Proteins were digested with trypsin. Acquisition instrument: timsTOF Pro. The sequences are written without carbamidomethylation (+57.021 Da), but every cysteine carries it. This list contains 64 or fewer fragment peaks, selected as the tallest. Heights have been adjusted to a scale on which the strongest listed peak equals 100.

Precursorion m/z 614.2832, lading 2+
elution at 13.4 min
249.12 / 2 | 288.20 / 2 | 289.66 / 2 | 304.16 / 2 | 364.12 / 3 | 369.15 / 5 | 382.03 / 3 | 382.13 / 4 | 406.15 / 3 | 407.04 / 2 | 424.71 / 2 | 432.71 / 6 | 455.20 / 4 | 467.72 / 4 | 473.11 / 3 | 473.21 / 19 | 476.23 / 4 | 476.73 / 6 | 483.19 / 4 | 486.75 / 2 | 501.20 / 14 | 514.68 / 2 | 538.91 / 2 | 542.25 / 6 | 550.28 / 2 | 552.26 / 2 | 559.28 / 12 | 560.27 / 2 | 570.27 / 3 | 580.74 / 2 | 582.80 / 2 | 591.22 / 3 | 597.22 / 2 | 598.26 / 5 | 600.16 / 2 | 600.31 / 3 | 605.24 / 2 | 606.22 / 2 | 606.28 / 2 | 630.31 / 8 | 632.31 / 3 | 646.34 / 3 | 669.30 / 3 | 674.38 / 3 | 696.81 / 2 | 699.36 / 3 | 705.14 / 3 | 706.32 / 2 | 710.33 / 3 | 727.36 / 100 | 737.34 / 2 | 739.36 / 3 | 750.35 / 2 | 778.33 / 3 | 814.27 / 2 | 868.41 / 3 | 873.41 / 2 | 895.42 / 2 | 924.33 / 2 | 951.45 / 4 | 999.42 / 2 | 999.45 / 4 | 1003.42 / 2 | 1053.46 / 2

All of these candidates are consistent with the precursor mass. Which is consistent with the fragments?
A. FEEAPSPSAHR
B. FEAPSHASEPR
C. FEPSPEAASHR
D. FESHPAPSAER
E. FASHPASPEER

The peptide is FESHPAPSAER (D).

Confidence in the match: near certain, 99%
Peak assignments:
304.16 → y2
559.28 → y5
630.31 → y6
727.36 → y7
432.71 → y8²⁺
951.45 → y9
476.23 → y9²⁺
501.20 → b4
598.26 → b5
669.30 → b6
1053.46 → b10
542.25 → y5-NH3
467.72 → y9-NH3²⁺
483.19 → b4-H2O
249.12 → a2
473.21 → a4